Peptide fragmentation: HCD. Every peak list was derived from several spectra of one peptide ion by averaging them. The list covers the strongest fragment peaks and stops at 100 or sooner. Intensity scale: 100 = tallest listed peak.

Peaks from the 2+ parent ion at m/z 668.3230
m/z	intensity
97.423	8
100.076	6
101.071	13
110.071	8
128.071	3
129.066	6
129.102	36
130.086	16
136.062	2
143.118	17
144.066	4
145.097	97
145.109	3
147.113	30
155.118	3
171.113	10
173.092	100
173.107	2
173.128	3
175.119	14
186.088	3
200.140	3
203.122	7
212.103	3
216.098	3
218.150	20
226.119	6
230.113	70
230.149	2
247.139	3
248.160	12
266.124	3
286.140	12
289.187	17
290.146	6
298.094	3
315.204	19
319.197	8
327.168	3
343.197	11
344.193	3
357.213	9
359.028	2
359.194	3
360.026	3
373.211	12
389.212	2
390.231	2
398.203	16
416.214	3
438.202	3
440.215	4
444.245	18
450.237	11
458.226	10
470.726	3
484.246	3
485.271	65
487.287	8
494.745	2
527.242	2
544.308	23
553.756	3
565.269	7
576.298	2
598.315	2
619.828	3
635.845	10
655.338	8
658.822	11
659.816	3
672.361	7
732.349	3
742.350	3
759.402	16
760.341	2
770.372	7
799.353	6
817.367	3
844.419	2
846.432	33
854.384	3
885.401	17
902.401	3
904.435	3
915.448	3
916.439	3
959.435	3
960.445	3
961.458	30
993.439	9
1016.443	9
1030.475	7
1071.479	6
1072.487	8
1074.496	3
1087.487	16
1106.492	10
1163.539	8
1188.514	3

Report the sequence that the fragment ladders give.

A neutral mass of 1334.631 Da follows from the precursor at m/z 668.3230 with charge 2+.

Series: y; read from: C-terminus; start: water plus a proton (19.018):
y1 147.113: +128.095 = K
y2 218.150: +71.037 = A
y3 289.187: +71.037 = A
y4 390.231: +101.044 = T
y5 487.287: +97.056 = P
y6 544.308: +57.021 = G
y7 672.361: +128.053 = Q
y8 759.402: +87.041 = S
y9 846.432: +87.030 = S
y10 961.458: +115.026 = D
y12 1163.539: +202.081 = a mass that would fit A + M, or C + V, or T + T
Beyond the last y ion, up to the whole peptide (MH+): 172.10 = a mass that would fit A + T

Stepping through the b ions from the N-terminus, beginning from a proton (1.007):
b2 173.092: +172.085 = a mass that would fit A + T
b3 230.113: +57.021 = G

b 230.113 plus y 961.458 differs from the neutral mass plus two protons by 145.07 = L/I(+31.99)

Combined: [172.085]GL[Dioxidation]DSSQGPTAAK. These steps give only the mass of each gap. L stands for leucine or isoleucine, which have the same mass.

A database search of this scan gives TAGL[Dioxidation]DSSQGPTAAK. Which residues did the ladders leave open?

172.085 Da is TA, whose residues add up to 172.085.
Peptide mass: 1334.631 Da (calculated).

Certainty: 0.99
Labelled peaks: 101.071 -> immonium Q, 129.066 -> int AG, 129.102 -> y1-H2O, 130.086 -> y1-NH3, 145.097 -> a2, 147.113 -> y1, 173.092 -> b2, 186.088 -> int QG, 200.140 -> y2-H2O, 212.103 -> b3-H2O, 216.098 -> int SQ, 218.150 -> y2, 230.113 -> b3, 289.187 -> y3, 327.168 -> int GPTA, 373.211 -> y4-NH3, 390.231 -> y4, 487.287 -> y5, 544.308 -> y6, 655.338 -> y7-NH3, 659.816 -> parent-NH3 2+, 672.361 -> y7, 759.402 -> y8, 846.432 -> y9, 961.458 -> y10, 1163.539 -> y12